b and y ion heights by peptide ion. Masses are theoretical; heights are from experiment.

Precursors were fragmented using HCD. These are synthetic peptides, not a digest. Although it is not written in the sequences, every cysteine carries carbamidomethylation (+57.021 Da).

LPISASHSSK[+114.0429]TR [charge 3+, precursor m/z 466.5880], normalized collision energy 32
175.119 = 0.10 y1 / 211.144 = 0.19 b2 / 276.167 = 0.03 y2 / 415.217 = 0.16 y6(2+) / 458.733 = 0.14 y7(2+)
494.252 = 0.10 y8(2+) / 518.305 = 0.04 y3 / 537.768 = 1.00 y9(2+) / 594.310 = 0.52 y10(2+) / 605.337 = 0.20 y4
642.836 = 0.33 y11(2+) / 692.369 = 0.45 y5 / 829.427 = 0.14 y6 / 916.460 = 0.12 y7 / 987.497 = 0.05 y8
1074.529 = 0.14 y9

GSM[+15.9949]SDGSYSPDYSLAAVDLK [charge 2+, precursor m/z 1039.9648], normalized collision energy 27
147.113 = 0.07 y1 / 260.197 = 0.15 y2 / 292.096 = 0.07 b3 / 375.224 = 0.24 y3 / 379.128 = 0.05 b4
474.292 = 0.12 y4 / 494.155 = 0.14 b5 / 545.329 = 0.22 y5 / 551.177 = 0.03 b6 / 616.366 = 0.15 y6
638.209 = 0.10 b7 / 729.451 = 0.08 y7 / 801.272 = 0.09 b8 / 816.483 = 0.15 y8 / 888.304 = 0.15 b9
967.938 = 0.05 y18(2+) / 979.546 = 0.08 y9 / 1094.573 = 0.04 y10 / 1191.626 = 1.00 y11 / 1278.658 = 0.70 y12
1441.721 = 0.30 y13 / 1528.753 = 0.14 y14 / 1585.774 = 0.21 y15 / 1700.801 = 0.07 y16 / 1787.833 = 0.11 y17

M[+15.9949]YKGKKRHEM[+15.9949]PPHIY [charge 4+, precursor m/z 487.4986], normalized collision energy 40
182.081 = 1.00 y1 / 295.165 = 0.53 y2 / 311.106 = 0.11 b2 / 313.668 = 0.07 y5(2+) / 349.196 = 0.05 b8(3+)
392.210 = 0.12 b9(3+) / 432.224 = 0.28 y3 / 441.222 = 0.67 b10(3+) / 441.892 = 0.21 y10(3+) / 454.760 = 0.12 b7(2+)
473.573 = 0.56 b11(3+) / 484.591 = 0.44 y11(3+) / 503.598 = 0.07 y12(3+) / 505.923 = 0.37 b12(3+) / 523.290 = 0.14 b8(2+)
529.277 = 0.23 y4 / 546.296 = 0.12 y13(3+) / 551.610 = 0.12 b13(3+) / 587.811 = 0.28 b9(2+) / 626.330 = 0.56 y5
661.329 = 0.63 b10(2+) / 662.335 = 0.21 y10(2+) / 709.855 = 0.14 b11(2+) / 726.382 = 0.25 y11(2+) / 754.893 = 0.07 y12(2+)
758.382 = 0.14 b12(2+) / 883.453 = 0.09 b14(2+)

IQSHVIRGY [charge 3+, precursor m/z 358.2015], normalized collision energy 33
182.081 = 0.04 y1 / 239.103 = 0.04 y2 / 242.150 = 0.02 b2 / 372.711 = 0.41 y6(2+) / 395.204 = 0.21 y3
416.227 = 0.12 y7(2+) / 466.241 = 0.01 b4 / 480.257 = 0.01 y8(2+) / 508.288 = 0.80 y4 / 607.356 = 1.00 y5
744.415 = 0.31 y6 / 831.447 = 0.07 y7

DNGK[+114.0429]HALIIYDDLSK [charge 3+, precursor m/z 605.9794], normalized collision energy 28
147.113 = 0.05 y1 / 230.077 = 0.10 b2 / 234.145 = 0.09 y2 / 287.099 = 0.01 b3 / 333.651 = 0.01 b5(2+)
347.229 = 0.07 y3 / 369.170 = 0.05 b6(2+) / 370.677 = 0.05 y6(2+) / 425.712 = 0.16 b7(2+) / 427.219 = 0.11 y7(2+)
462.256 = 0.09 y4 / 482.254 = 0.20 b8(2+) / 483.761 = 0.02 y8(2+) / 538.796 = 0.09 b9(2+) / 577.283 = 0.25 y5
644.351 = 0.04 y11(2+) / 666.295 = 0.04 b5 / 677.841 = 0.01 b11(2+) / 735.355 = 0.03 b12(2+) / 737.333 = 0.08 b6
740.346 = 1.00 y6 / 765.420 = 0.06 y12(2+) / 793.930 = 0.25 y13(2+) / 835.413 = 0.03 b14(2+) / 850.417 = 0.27 b7
850.952 = 0.03 y14(2+) / 853.430 = 0.80 y7 / 963.501 = 0.24 b8 / 966.514 = 0.32 y8 / 1076.585 = 0.04 b9
1079.598 = 0.05 y9 / 1150.635 = 0.02 y10 / 1287.694 = 0.02 y11

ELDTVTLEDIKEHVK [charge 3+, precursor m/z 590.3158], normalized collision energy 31
147.113 = 0.11 y1 / 243.134 = 0.09 b2 / 246.181 = 0.06 y2 / 377.235 = 0.05 y6(2+) / 383.240 = 0.06 y3
434.748 = 0.02 y7(2+) / 459.209 = 0.02 b4 / 499.269 = 0.13 y8(2+) / 512.283 = 0.09 y4 / 555.811 = 0.25 y9(2+)
606.335 = 1.00 y10(2+) / 640.378 = 0.09 y5 / 655.869 = 0.42 y11(2+) / 706.393 = 0.24 y12(2+) / 753.462 = 0.09 y6
763.907 = 0.52 y13(2+) / 820.449 = 0.04 y14(2+) / 868.489 = 0.13 y7 / 997.531 = 0.22 y8 / 1110.615 = 0.09 y9
1211.663 = 0.10 y10

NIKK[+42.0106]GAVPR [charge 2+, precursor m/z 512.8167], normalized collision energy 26
175.119 = 0.03 y1 / 228.134 = 0.28 b2 / 272.172 = 0.30 y2 / 356.229 = 0.08 b3 / 371.240 = 0.09 y3
399.253 = 1.00 y7(2+) / 442.277 = 0.06 y4 / 455.795 = 0.22 y8(2+) / 499.299 = 0.66 y5 / 526.335 = 0.29 b4
583.356 = 0.03 b5 / 654.393 = 0.04 b6 / 669.404 = 0.79 y6 / 753.462 = 0.15 b7 / 797.499 = 0.73 y7

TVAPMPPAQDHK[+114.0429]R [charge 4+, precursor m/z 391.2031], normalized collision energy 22
175.119 = 0.02 y1 / 201.123 = 0.03 b2 / 272.160 = 0.06 b3 / 354.853 = 0.21 y8(3+) / 369.213 = 0.20 b4
399.204 = 0.02 y5(2+) / 417.257 = 0.02 y2 / 430.884 = 0.03 y10(3+) / 434.723 = 0.07 y6(2+) / 454.563 = 0.01 y11(3+)
483.249 = 1.00 y7(2+) / 500.254 = 0.13 b5 / 531.776 = 0.76 y8(2+) / 554.316 = 0.04 y3 / 597.296 = 0.03 y9(2+)
669.343 = 0.04 y4 / 797.401 = 0.03 y5 / 868.438 = 0.03 y6 / 965.491 = 0.01 y7

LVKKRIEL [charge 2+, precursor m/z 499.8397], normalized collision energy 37
132.102 = 0.04 y1 / 213.160 = 0.06 b2 / 313.229 = 0.01 b5(2+) / 393.763 = 0.22 y6(2+) / 434.292 = 0.03 b7(2+)
443.298 = 0.18 y7(2+) / 530.330 = 0.12 y4 / 625.451 = 0.02 b5 / 658.425 = 0.55 y5 / 786.520 = 1.00 y6
867.577 = 0.01 b7 / 885.588 = 0.21 y7

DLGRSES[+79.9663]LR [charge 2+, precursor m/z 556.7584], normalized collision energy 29
175.119 = 0.54 y1 / 229.118 = 0.10 b2 / 288.203 = 1.00 y2 / 442.241 = 0.13 b4 / 442.703 = 0.09 y7(2+)
658.315 = 0.14 b6 / 671.276 = 0.05 y5

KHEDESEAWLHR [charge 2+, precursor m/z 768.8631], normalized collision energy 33
175.119 = 0.33 y1 / 266.161 = 0.24 b2 / 312.178 = 0.13 y2 / 395.204 = 0.07 b3 / 425.262 = 0.11 y3
510.231 = 0.08 b4 / 611.341 = 0.08 y4 / 639.273 = 0.02 b5 / 682.378 = 0.18 y5 / 704.816 = 1.00 y11(2+)
811.421 = 0.06 y6 / 855.348 = 0.02 b7 / 898.453 = 0.19 y7 / 926.385 = 0.04 b8 / 1027.496 = 0.24 y8
1112.464 = 0.04 b9 / 1142.522 = 0.39 y9 / 1225.548 = 0.04 b10 / 1271.565 = 0.70 y10 / 1362.607 = 0.04 b11
1408.624 = 0.08 y11